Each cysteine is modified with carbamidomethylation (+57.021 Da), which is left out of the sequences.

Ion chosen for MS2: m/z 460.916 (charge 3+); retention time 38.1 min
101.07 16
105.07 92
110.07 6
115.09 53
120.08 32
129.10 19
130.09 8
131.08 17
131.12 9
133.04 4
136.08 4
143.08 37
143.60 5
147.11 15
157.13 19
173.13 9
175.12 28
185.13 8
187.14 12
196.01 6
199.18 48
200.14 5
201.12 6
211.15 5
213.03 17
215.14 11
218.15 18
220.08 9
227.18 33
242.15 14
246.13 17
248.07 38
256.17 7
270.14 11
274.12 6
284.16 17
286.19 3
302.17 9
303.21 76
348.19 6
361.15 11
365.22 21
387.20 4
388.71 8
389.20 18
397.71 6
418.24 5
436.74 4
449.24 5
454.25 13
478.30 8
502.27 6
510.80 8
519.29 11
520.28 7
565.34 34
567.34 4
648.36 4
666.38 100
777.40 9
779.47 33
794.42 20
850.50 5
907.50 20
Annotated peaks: y1 +R (175.12); y2 +K (303.21); y3 +D (418.24); y4 +T (519.29); y6 +QF (794.42); y6^2 (397.71); y7 +L (907.50); y7^2 (454.25); y8^2 +L (510.80); y9^2 +L (567.34); b2 +SC (248.07); b3 +L (361.15); y2-NH3 (286.19); y2-NH3^2 (143.60); y6-NH3 (777.40); y6-H2O^2 (388.71); y6-NH3^2 (389.20); a2 (220.08); int. CLL (387.20); imm Q (101.07); imm F (120.08); imm C(cam) (133.04)
Putative peptide: SCLLLQFTDKR
How sure: confident
Modified residues: only the fixed ones
Monoisotopic mass: 1379.7231 Da
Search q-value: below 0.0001
Order not fixed by the main ion series: S1-C2, Q6-F7

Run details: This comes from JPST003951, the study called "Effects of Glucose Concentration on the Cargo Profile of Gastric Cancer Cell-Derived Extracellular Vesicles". Organism(s): Mus musculus. The sample: strain: GAN-KP gastric cancer cells; material: extracellular vesicles from conditioned medium. Digestion of the proteins employed trypsin. Spectra were acquired on Q Exactive.